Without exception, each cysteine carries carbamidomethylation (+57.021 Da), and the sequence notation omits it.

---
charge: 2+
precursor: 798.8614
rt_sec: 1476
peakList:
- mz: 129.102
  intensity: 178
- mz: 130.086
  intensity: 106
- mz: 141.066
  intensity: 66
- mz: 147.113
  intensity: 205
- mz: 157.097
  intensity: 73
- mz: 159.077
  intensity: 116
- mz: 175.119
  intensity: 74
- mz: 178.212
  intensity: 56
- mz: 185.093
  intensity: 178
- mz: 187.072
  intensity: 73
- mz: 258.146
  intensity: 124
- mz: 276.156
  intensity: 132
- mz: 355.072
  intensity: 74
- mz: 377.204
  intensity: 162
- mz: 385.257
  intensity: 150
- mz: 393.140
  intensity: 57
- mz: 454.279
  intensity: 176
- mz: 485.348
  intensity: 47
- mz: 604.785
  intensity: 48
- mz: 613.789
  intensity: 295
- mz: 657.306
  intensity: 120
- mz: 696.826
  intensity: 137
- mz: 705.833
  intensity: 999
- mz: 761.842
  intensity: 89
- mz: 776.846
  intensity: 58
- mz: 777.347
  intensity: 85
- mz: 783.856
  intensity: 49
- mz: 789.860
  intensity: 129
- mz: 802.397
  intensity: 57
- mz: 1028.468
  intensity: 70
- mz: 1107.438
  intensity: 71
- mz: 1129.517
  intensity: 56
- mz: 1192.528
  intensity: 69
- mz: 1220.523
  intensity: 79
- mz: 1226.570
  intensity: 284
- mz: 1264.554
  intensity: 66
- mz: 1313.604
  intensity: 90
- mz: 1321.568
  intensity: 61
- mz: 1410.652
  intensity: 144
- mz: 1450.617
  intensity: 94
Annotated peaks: 705.833 = y12++, 613.789 = y10++, 1226.570 = y10, 147.113 = y1, 129.102 = y1-H2O, 185.093 = int. PS, 377.204 = y3, 1410.652 = y12, 696.826 = y12-H2O++, 276.156 = y2, 789.860 = p-H2O++, 258.146 = y2-H2O, 657.306 = y11++, 159.077 = a2, 130.086 = y1-NH3, 1450.617 = b13, 1313.604 = y11, 761.842 = y13-NH3++, 1220.523 = b11, 187.072 = b2, 157.097 = int. PS-CO, 1107.438 = b10, 1028.468 = y8, 1192.528 = a11, 1321.568 = b12, 1129.517 = y9, 604.785 = y10-H2O++
Putative peptide: GEPSPTWESNITEK with a sodium ion in place of a proton (+21.982 Da) (unlocalised)
Chance of being right: 0.90
Taxon: Homo sapiens; Precursor neutral mass: 1595.708 Da

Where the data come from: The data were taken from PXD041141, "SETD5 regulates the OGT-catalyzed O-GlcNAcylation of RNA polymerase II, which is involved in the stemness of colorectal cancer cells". The specimen is from Homo sapiens. Sample details: strain: HEK293T; material: cells, anti-FLAG immunoprecipitate (SETD5 gel band); genotype: Flag-SETD5 and OGT overexpression; treatment: Thiamet-G (OGA inhibitor); extract: anti-FLAG immunoprecipitation, in-gel tryptic digest. Digested with trypsin. Instrument and fragmentation method: Orbitrap Fusion Lumos, HCD.